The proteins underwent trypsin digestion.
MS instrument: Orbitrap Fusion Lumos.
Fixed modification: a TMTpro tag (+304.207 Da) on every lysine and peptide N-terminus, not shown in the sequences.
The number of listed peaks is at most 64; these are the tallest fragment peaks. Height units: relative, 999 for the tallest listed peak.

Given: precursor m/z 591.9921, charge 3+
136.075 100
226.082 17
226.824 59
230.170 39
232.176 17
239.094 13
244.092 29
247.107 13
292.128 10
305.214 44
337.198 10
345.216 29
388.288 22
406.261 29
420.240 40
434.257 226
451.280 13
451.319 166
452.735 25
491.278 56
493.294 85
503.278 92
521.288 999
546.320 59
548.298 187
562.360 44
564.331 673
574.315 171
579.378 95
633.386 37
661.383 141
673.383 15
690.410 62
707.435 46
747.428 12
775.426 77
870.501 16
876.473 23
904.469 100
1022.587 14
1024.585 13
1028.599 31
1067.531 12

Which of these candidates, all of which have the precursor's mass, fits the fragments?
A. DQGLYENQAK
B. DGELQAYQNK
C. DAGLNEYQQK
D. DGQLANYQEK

C fits best. Count the b and y ions that match: 3 for A, 2 for B, 11 for C and 2 for D.

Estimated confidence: secure, 99%
Assignments: Y immonium at 136.075, whole tag at 305.214, b1 at 420.240, y1 at 451.319, b2 at 491.278, b3 at 548.298, y2 at 579.378, a4 at 633.386, b4 at 661.383, y3-NH3 at 690.410, y3 at 707.435, a5 at 747.428, b5 at 775.426, y4 at 870.501, a6 at 876.473, b6 at 904.469, b7 at 1067.531